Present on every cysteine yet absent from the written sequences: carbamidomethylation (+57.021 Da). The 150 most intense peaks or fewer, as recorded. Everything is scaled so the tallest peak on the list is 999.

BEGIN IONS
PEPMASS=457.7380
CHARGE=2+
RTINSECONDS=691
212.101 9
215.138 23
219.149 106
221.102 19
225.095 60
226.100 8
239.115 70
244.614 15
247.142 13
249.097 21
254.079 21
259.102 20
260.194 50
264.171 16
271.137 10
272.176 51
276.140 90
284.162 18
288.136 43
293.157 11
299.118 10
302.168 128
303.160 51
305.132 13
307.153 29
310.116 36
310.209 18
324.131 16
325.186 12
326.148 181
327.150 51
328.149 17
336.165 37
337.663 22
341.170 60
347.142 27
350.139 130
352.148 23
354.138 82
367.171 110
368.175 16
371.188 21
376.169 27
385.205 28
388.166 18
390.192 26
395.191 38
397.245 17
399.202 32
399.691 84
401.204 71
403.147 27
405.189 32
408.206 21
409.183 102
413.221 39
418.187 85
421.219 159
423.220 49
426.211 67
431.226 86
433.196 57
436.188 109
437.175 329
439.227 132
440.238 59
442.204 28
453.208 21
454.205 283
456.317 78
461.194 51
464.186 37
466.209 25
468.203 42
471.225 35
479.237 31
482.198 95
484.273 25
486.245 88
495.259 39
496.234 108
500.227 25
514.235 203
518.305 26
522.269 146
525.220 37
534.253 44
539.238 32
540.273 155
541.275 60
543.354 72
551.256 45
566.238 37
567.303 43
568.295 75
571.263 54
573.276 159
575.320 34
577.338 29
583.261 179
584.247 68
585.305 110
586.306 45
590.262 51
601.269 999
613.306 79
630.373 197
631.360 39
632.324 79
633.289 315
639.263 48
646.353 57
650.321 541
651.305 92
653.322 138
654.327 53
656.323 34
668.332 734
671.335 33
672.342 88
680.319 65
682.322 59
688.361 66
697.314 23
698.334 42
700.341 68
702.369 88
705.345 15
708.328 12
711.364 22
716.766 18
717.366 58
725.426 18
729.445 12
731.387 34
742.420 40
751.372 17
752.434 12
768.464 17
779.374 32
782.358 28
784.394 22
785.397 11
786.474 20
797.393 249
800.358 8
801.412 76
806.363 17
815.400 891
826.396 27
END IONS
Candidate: VFQTHSPV
Match probability: 99%
Mass error: -4.7 ppm | Intensity explained: 39% | Cleavages seen: 7 of 7 | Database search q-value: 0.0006 | Observed mass: 913.461 Da
Annotation: 215.138 -> y2, 219.149 -> a2, 247.142 -> b2, 284.162 -> y3-H2O, 302.168 -> y3, 307.153 -> b5++, 367.171 -> int. QTH, 368.175 -> int. QTH iso1, 390.192 -> b7-H2O++, 399.202 -> b7++, 399.691 -> y7-NH3++, 408.206 -> y7++, 421.219 -> y4-H2O, 439.227 -> y4, 454.205 -> int. QTHS, 514.235 -> int. FQTH, 522.269 -> y5-H2O, 540.273 -> y5, 541.275 -> y5 iso1, 613.306 -> b5, 650.321 -> y6-H2O, 651.305 -> y6-NH3, 668.332 -> y6, 672.342 -> a6, 682.322 -> b6-H2O, 700.341 -> b6, 779.374 -> b7-H2O, 797.393 -> b7, 815.400 -> y7

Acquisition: Proteins were cut into peptides with trypsin. Instrument used: timsTOF Pro.